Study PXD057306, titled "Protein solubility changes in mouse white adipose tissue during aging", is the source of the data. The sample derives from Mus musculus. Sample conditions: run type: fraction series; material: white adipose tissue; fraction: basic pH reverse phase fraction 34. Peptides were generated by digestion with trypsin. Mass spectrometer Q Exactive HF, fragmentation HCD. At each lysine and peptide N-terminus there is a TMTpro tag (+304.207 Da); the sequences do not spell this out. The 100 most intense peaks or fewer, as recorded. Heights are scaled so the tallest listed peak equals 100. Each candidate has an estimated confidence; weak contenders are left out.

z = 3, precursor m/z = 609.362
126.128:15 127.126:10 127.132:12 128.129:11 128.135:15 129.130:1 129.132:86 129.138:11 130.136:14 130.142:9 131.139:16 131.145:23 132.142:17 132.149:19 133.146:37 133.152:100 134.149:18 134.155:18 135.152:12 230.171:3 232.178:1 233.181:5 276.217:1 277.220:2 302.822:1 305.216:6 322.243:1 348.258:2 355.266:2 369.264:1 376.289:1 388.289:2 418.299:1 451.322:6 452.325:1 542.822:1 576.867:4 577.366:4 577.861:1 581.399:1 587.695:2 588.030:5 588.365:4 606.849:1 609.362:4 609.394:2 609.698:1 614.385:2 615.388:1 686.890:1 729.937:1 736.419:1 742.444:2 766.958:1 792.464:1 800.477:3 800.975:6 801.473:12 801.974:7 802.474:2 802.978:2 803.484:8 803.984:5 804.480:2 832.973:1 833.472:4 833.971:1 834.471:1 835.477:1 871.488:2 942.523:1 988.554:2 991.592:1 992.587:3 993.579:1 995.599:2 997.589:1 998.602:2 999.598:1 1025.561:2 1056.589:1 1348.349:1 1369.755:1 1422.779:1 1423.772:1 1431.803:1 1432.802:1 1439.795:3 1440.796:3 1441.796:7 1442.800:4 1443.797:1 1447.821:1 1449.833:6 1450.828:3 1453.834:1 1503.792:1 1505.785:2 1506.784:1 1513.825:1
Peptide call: KM(+15.99)AEQYK, fairly confident
Formula: C63[13C]21H139N13[15N]6O22S; Theoretical neutral mass: 1825.0589 Da; Share of listed intensity explained: 77%; Cleavages seen: 6 of 6; From protein: Myosin-11 (Myh11, O08638); Taxon: Mus musculus; Residues whose order the peaks leave open: none
Fragment annotation:
  451.32 y1+
  614.39 y2+
  742.44 y3+
  871.49 y4+
  942.52 y5+
  369.26 b1++
  542.82 b4++
  606.85 b5++
  1025.56 y6-CH4SO+
  588.03 precursor-CH4SO+++
  609.36 precursor+++
  305.22 tag ion
  126.13 reporter
  127.13 reporter
  127.13 reporter
  128.13 reporter
  128.14 reporter
  129.13 reporter
  129.13 reporter
  129.14 reporter
  130.14 reporter
  130.14 reporter
  131.14 reporter
  131.15 reporter
  132.14 reporter
  132.15 reporter
  133.15 reporter
  133.15 reporter
  134.15 reporter
  134.16 reporter
  135.15 reporter
  452.33 y1+ isotope
  588.37 precursor-CH4SO+++ isotope
  609.70 precursor+++ isotope
  615.39 y2+ isotope